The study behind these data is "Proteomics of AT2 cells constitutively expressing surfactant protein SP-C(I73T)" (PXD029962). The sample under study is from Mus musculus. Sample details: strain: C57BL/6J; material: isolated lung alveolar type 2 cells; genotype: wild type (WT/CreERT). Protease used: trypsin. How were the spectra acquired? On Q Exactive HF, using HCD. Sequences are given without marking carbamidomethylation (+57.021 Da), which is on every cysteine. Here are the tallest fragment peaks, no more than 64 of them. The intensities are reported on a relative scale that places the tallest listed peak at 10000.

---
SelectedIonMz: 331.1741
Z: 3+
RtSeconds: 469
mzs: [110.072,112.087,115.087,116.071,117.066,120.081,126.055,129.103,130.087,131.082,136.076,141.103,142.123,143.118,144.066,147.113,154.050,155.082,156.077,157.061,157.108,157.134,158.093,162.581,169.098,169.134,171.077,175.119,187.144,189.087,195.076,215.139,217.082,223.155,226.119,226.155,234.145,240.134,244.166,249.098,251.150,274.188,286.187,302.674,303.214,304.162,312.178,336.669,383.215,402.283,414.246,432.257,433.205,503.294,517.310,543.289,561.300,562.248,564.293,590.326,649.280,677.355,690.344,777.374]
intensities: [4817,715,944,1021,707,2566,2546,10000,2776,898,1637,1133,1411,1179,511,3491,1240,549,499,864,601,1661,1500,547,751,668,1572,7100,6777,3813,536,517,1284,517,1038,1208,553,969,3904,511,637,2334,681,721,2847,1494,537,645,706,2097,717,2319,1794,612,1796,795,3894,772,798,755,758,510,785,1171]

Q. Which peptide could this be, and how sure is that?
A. TISEEERK, probability 98%

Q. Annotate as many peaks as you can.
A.
imm. R-NH3: 112.09
y1-H2O+: 129.10
y1-NH3+: 130.09
y1+: 147.11
a2+: 187.14
b2+: 215.14
y2-NH3+: 286.19
y2+: 303.21
y5-H2O++: 336.67
y3-H2O+: 414.25
y3+: 432.26
y4-H2O+: 543.29
y4+: 561.30
y5+: 690.34
y6+: 777.37

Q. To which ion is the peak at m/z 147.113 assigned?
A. m/z 147.113 = y1+; the last residue (K), charge 1+.

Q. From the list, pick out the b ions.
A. b2.

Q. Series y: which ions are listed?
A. y1, y2, y3, y4, y5 and y6.

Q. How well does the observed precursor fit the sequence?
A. The m/z should be 331.1733 in theory, so the error is +2.3 ppm.